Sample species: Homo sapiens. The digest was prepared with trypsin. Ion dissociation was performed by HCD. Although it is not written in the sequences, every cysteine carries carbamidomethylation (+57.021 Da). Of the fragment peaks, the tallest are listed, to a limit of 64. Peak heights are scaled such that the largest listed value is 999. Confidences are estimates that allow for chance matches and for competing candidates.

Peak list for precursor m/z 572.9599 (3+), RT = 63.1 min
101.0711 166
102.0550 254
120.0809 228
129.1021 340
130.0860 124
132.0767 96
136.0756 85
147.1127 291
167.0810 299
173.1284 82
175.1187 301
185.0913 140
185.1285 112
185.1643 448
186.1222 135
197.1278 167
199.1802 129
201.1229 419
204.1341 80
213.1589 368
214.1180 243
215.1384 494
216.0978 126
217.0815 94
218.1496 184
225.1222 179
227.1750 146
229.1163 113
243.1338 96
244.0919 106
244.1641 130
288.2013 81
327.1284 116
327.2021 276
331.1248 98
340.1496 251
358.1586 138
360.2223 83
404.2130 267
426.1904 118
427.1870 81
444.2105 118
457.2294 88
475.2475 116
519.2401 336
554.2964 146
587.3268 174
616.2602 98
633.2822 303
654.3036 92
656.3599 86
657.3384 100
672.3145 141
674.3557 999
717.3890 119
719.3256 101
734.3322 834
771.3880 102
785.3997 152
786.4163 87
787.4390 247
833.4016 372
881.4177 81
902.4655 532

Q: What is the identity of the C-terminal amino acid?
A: Residue: lysine (K).

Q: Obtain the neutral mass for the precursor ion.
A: M = (m/z − 1.00728) × 3 = 1715.858 Da.

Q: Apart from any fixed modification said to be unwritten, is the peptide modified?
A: Yes, modified as follows: deamidation on N12.

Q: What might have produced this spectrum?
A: IVISQDEVVTNN[+0.9840]GEAK [near certain]

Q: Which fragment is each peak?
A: y7 734.33, a2 185.16, y2-NH3 201.12, y8 833.40, b2 213.16, y1-H2O 129.10, y5 519.24, y6 633.28, y1 147.11, y4 404.21, immonium E 102.06, y2 218.15, immonium Q 101.07, b7 785.40, y1-NH3 130.09, int ISQD 444.21, int SQD 331.12, y6-NH3 616.26, b6 656.36
Probably co-isolated: ELDISNNAIR [z=2] - y1 175.12, b2 243.13, y2 288.20, b3 358.16, y5 587.33, b6 672.31, y6 674.36, y7 787.44, y8 902.47